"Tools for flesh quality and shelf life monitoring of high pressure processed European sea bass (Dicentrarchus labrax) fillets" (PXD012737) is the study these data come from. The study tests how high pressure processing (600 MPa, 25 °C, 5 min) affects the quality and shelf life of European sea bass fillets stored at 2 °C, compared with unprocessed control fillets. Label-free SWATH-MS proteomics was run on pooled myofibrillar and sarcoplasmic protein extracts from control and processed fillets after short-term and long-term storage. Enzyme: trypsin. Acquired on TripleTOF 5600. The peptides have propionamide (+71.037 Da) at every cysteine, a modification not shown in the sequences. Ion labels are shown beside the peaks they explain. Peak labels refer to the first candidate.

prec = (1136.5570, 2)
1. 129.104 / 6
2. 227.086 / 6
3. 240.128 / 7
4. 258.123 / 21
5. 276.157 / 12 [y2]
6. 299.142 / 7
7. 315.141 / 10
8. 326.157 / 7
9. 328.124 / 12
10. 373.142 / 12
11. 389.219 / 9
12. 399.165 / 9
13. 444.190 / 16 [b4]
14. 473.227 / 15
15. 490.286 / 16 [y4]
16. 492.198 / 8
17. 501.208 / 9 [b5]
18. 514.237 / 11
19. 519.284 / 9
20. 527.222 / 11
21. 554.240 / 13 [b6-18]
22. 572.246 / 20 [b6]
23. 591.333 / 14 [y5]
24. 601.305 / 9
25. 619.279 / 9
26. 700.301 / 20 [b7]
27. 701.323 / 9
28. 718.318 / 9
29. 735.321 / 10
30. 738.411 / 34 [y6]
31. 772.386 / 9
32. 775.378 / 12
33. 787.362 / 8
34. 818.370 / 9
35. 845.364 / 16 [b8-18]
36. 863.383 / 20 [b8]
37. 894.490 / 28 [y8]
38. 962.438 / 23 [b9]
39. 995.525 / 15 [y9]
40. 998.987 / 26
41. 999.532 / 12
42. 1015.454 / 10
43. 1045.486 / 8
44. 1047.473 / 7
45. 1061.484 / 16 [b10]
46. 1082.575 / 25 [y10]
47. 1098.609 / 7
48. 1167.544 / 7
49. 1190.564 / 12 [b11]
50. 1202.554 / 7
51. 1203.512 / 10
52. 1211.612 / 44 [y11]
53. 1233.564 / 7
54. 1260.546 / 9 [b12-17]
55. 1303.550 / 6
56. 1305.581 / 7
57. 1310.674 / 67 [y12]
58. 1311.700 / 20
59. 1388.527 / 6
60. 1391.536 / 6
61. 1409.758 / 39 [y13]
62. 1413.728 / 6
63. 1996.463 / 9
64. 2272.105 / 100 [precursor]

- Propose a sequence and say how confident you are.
  WGEAGAQYVVESTGVFTTIEK
Reliability: 98%

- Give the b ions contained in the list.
  b4, b5, b6, b7, b8, b9, b10 and b11.